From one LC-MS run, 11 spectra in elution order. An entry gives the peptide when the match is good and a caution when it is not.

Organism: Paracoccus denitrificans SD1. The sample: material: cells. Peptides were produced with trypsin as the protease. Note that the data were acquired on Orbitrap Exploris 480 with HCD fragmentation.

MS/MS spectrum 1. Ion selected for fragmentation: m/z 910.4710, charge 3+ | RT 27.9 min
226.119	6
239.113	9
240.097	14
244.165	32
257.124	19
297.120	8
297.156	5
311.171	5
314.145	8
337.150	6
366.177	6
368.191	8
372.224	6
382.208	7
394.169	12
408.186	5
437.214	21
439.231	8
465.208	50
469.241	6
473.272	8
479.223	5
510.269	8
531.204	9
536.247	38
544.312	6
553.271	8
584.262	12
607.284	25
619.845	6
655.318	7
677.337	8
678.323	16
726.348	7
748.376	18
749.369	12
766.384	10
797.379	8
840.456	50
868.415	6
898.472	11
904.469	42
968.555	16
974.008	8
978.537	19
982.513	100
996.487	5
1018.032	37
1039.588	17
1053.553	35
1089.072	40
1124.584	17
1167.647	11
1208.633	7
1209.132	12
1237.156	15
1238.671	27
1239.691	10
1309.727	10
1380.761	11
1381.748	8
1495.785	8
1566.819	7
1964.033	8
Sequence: no peptide assigned

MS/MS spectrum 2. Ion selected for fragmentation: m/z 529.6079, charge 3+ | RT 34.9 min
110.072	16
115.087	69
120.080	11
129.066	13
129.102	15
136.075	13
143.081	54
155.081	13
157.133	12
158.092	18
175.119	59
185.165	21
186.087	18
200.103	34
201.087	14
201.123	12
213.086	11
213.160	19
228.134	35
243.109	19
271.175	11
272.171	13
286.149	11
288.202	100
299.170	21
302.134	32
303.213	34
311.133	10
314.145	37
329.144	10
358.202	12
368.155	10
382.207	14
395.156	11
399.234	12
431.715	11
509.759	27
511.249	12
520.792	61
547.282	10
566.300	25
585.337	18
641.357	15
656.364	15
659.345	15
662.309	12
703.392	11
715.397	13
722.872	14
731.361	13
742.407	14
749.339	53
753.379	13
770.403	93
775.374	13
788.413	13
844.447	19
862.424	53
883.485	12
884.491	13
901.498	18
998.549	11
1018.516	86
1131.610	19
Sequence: unknown
Some peaks fit a peptide that may have been co-isolated: RLEEIELR [z=2] - y1 175.119, y2 288.202, b3 399.234, b5 641.357, b6 770.403, y6 788.413, b7 883.485, y7 901.498

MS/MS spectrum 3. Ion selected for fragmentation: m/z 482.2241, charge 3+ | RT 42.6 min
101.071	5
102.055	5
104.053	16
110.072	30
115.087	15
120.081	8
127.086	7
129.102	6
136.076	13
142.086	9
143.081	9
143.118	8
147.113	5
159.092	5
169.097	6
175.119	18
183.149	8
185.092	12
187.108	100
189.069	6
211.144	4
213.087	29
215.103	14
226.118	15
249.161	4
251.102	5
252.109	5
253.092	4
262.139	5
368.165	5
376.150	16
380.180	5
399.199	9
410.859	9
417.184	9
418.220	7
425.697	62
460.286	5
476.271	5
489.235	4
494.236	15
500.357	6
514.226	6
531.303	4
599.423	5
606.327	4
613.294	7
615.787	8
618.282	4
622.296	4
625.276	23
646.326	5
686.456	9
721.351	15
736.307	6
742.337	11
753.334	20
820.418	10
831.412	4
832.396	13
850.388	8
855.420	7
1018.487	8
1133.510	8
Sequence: no confident match

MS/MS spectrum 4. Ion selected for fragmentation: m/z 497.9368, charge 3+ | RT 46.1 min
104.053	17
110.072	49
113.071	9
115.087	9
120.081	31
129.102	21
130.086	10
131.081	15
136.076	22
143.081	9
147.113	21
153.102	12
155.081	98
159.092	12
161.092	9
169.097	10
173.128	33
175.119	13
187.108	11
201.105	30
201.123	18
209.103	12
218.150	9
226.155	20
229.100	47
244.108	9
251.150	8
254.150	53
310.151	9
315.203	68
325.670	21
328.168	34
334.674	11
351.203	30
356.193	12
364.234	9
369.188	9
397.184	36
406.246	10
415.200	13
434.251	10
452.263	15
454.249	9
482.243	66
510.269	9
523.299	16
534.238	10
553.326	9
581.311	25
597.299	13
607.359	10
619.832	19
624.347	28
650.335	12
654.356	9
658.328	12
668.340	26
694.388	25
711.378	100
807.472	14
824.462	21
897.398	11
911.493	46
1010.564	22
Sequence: no reliable match

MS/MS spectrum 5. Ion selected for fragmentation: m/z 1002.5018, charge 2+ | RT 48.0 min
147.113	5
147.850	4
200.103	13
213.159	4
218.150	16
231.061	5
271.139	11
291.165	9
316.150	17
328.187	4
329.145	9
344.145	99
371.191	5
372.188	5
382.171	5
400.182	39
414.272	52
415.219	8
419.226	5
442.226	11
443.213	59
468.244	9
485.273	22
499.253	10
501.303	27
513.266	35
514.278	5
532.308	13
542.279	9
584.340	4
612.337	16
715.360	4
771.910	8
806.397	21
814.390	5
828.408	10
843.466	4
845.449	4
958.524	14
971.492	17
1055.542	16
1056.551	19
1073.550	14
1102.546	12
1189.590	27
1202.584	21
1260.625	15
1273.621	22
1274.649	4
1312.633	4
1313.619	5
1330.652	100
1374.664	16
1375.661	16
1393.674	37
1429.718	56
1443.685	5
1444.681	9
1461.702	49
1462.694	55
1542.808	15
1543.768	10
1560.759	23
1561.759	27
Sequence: no confident match

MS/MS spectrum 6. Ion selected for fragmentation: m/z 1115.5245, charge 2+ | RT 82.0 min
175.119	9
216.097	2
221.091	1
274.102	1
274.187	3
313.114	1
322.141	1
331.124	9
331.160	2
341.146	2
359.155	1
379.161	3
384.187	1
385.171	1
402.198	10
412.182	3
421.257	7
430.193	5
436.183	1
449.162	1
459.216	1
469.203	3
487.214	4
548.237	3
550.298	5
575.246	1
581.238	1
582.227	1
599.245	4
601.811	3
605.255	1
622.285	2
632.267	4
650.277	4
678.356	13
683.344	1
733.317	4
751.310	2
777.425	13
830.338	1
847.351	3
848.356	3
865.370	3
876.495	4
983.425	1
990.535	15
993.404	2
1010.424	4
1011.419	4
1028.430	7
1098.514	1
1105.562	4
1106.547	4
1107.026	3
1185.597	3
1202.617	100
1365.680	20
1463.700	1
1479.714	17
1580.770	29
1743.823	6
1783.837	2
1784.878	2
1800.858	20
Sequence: no peptide assigned

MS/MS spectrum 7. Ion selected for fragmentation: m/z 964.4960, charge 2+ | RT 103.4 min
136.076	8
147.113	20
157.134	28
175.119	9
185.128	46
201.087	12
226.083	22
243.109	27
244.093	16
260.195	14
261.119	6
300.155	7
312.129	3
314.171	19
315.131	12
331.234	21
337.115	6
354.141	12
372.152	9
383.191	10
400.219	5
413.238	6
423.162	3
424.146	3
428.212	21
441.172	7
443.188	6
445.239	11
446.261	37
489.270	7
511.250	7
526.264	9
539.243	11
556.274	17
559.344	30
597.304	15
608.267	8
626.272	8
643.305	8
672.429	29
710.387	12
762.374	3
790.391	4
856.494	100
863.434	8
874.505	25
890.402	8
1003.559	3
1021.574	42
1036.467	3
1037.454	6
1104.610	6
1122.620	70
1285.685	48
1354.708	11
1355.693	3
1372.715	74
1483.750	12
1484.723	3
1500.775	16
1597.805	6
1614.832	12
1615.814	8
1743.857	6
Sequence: no confident match

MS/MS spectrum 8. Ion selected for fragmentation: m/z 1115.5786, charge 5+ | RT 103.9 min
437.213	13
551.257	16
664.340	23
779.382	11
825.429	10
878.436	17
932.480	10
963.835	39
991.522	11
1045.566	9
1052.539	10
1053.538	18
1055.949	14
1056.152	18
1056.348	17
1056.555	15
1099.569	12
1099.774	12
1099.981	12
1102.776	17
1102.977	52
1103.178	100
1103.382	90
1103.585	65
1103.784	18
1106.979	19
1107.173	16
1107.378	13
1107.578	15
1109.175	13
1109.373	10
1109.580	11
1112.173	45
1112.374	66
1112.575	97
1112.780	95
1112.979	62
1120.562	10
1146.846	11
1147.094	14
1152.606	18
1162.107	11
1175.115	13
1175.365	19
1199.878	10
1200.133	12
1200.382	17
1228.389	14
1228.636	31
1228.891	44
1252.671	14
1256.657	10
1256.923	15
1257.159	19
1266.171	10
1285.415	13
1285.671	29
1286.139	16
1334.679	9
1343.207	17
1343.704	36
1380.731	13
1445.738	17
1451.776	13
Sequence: no peptide assigned

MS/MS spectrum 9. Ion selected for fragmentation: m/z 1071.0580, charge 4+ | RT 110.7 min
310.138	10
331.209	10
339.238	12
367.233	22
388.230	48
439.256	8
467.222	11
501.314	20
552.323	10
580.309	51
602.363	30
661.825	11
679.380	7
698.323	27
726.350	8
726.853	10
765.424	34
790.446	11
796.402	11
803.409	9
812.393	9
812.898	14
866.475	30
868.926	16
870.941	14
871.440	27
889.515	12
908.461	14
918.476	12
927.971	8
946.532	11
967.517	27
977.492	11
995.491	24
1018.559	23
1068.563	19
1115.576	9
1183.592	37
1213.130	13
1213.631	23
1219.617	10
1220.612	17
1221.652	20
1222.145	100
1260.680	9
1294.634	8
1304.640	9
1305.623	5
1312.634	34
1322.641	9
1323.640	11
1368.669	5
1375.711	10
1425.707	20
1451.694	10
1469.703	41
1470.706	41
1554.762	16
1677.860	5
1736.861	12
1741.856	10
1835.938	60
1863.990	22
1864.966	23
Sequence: unassigned
Some peaks fit a peptide that may have been co-isolated: VENAHFPISPETFPGIVPPGTNIPLVELEDTTTYTIGVGR [z=4] - y3 331.209, y4 388.230, y5 501.314, y6 602.363, b6 698.323, y7 765.424, y8 866.475, b8 908.461, y9 967.517, b9 995.491, y10 1068.563, y11 1183.592, y12 1312.634, b12 1322.641, b13 1469.703, y14 1554.762, b16 1736.861, b17 1835.938

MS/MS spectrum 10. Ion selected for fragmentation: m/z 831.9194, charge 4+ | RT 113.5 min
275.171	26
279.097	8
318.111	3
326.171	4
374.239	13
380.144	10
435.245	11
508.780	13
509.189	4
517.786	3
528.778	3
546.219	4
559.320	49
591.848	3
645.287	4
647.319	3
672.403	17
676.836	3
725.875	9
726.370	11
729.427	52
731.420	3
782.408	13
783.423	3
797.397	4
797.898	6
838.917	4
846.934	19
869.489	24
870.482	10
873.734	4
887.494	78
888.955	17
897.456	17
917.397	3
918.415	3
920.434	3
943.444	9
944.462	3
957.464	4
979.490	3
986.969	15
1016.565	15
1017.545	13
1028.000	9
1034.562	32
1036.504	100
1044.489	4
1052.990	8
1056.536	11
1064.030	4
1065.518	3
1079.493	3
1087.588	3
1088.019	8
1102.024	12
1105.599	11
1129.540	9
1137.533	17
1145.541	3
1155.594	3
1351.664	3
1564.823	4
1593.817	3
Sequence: unknown

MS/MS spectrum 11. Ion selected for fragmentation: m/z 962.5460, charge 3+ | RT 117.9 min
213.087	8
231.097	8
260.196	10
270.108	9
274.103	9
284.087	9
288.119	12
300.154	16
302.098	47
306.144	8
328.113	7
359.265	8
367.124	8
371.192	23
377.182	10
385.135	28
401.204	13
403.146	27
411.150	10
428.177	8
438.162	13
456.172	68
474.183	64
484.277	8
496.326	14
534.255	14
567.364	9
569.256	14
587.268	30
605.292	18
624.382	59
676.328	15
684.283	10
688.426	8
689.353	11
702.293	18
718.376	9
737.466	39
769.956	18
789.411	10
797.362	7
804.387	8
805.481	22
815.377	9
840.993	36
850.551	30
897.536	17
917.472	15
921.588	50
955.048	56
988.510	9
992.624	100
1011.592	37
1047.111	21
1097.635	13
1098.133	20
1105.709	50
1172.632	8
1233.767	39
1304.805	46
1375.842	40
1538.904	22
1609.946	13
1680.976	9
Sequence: none found